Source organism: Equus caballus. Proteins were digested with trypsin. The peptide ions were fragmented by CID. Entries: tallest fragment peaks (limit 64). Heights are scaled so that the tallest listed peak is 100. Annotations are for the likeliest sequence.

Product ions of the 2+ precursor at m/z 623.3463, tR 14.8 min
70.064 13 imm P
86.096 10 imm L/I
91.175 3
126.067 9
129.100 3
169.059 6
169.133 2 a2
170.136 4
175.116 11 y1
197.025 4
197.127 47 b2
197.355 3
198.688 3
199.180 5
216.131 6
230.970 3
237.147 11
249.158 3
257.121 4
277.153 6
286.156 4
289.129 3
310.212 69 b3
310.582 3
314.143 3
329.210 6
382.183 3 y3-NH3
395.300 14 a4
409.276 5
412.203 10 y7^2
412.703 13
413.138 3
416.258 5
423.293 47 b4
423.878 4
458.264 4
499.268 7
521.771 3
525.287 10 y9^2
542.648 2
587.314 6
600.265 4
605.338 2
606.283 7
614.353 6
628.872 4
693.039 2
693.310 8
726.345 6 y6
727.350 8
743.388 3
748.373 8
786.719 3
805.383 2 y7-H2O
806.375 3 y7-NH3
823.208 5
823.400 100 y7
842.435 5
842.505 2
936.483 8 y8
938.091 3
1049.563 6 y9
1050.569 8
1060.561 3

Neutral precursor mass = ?
1244.678 Da [(m/z − 1.00728) × 2].

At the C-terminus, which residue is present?
It is arginine (R).

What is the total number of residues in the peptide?
It contains 11 residues.

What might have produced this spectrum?
PVLIPPTEHSR
Probability: 0.99